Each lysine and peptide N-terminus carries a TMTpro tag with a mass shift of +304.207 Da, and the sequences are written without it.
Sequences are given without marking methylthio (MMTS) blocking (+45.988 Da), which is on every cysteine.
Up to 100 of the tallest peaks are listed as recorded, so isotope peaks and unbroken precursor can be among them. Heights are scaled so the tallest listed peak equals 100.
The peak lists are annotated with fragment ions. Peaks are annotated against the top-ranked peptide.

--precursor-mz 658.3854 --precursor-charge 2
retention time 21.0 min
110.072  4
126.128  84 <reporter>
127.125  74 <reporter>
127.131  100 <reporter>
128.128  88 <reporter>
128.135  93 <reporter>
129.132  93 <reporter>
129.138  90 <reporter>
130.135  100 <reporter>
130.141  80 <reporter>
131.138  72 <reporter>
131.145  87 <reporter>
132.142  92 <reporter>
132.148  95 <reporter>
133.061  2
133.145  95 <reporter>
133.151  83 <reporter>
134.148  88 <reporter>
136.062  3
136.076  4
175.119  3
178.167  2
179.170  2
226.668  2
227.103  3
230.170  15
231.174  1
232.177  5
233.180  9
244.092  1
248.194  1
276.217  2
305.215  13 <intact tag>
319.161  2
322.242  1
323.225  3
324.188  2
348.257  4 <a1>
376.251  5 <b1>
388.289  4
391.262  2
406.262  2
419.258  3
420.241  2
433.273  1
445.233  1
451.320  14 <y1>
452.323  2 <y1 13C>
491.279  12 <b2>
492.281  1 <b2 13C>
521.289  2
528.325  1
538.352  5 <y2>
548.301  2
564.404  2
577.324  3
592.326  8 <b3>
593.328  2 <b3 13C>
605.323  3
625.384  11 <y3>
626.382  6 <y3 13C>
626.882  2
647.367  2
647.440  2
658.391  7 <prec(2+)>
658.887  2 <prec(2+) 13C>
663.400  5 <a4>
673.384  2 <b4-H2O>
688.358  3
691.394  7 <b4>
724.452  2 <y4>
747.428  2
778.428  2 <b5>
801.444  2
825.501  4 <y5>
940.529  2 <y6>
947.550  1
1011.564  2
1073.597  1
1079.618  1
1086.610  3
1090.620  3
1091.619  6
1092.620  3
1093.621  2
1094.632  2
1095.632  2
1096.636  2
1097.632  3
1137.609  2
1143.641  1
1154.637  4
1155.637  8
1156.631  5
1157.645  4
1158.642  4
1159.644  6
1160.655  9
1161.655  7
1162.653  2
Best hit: ADTVSSK
Reliability: 0.99
Alternatives: none found
Theoretical neutral mass: 1314.7640 Da
Error: -5.9 ppm
Explained intensity: 89%
Bond coverage: 6 of 6
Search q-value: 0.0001
Measured neutral mass: 1314.756 Da
Residues whose order the peaks leave open: none

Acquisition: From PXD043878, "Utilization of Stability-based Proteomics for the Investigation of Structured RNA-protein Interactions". In terms of species, the sample is from Homo sapiens. The sample: strain: LNCaP; material: nuclear lysate. The peptides result from digestion with trypsin. Mass spectrometer: Orbitrap Exploris 480. Fragmentation method: HCD.